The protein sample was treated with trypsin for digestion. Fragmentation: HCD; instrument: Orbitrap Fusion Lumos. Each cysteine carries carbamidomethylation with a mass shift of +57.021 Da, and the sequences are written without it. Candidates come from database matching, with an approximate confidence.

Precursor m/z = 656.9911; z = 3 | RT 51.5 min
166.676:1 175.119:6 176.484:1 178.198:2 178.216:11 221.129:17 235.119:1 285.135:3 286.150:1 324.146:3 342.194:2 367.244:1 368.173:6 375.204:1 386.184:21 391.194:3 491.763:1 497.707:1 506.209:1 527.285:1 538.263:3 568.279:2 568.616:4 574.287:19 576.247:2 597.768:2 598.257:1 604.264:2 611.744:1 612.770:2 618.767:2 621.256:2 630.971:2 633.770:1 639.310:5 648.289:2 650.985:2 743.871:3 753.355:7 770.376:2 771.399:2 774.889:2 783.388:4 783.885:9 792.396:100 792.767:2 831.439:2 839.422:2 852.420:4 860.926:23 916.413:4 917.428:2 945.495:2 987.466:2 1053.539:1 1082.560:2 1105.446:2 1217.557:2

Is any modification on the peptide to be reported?
No.

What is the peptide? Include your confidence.
* TFHPLRTEAYNTFSER, high

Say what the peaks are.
[(175.119, "y1"), (391.194, "y3"), (538.263, "y4"), (639.310, "y5"), (753.355, "y6"), (916.413, "y7"), (987.466, "y8"), (1217.557, "y10"), (743.871, "y12++"), (792.396, "y13++"), (860.926, "y14++"), (574.287, "y14+++"), (386.184, "b3"), (491.763, "b8++"), (1053.539, "b9"), (527.285, "b9++"), (286.150, "y2-H2O"), (783.388, "y13-H2O++"), (783.885, "y13-NH3++"), (852.420, "y14-NH3++"), (368.173, "b3-H2O"), (221.129, "a2"), (650.985, "p-H2O+++"), (235.119, "HP internal"), (285.135, "FH internal"), (367.244, "PLR internal")]